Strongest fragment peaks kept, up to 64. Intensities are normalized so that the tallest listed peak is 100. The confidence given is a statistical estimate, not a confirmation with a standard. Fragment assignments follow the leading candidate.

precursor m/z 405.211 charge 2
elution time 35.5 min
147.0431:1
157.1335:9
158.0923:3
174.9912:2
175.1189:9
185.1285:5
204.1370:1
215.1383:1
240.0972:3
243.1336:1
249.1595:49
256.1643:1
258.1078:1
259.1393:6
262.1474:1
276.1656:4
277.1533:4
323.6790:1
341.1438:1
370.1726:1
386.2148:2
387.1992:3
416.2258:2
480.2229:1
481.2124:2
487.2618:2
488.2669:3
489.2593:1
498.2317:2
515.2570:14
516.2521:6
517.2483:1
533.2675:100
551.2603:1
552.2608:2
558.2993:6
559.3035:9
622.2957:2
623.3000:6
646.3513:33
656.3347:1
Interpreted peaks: 204.1370 is y2; 533.2675 is y7; 646.3513 is y8; 323.6790 is y8++; 277.1533 is b2; 515.2570 is y7-H2O; 249.1595 is a2
ID: YLSGGGAGK (confidence 85%)
Mods: none
Elemental formula: C35H56N10O12
Intensity explained: 66%
Backbone bonds with an ion: 3 of 8
Protein: Alpha-2-macroglobulin family protein (LMANV2_490014, A0AAQ1P1G5)
Position in protein: 825-833
Protein's organism: Leptospira interrogans
Another precursor seems to contribute: ALAATGM(ox)R [z=2] - 175.1189 is y1; 185.1285 is b2; 256.1643 is b3; 480.2229 is y4; 551.2603 is y5; 622.2957 is y6

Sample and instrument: Conditions of this sample: organism: Bdellovibrio bacteriovorus; material: cells; extract: whole cell extract; method: Q Exactive, HCD, 120 min gradient. The enzyme used for digestion was trypsin. These are HCD spectra.